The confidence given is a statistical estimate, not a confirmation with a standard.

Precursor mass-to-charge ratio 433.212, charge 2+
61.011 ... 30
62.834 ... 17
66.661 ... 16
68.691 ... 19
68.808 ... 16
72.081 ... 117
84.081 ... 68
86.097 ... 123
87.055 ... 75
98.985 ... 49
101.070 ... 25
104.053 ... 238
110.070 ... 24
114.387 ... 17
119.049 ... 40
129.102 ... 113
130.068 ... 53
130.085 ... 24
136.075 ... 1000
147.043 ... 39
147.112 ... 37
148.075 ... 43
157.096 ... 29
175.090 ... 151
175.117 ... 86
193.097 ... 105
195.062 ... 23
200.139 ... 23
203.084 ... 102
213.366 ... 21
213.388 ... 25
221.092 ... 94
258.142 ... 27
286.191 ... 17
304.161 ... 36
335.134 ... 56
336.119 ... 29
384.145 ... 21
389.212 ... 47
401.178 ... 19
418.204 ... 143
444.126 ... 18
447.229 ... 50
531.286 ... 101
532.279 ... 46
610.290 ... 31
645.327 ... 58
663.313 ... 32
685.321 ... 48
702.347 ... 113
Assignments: 175.117 y1 +R, 304.161 y2 +E, 418.204 y3 +N, 531.286 y4 +I, 645.327 y5 +N, 702.347 y6 +G, 221.092 b2 +YG, 335.134 b3 +N, 401.178 y3-NH3, 685.321 y6-NH3, 203.084 b2-H2O, 193.097 a2, 86.097 immonium L/I, 87.055 immonium N, 136.075 immonium Y
Proposed peptide: YGNINER
Certainty: near certain
Competing matches: none
PTMs: none
Intensity explained: 58%
Backbone bonds with an ion: 6 of 6
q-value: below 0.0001
Measured neutral mass: 864.409 Da
Order not fixed by the main ion series: none

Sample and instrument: Source organism: Maribacter sp. MAR_2009_72. Proteolytic enzyme: trypsin. Fragmentation: HCD; instrument: Q Exactive HF.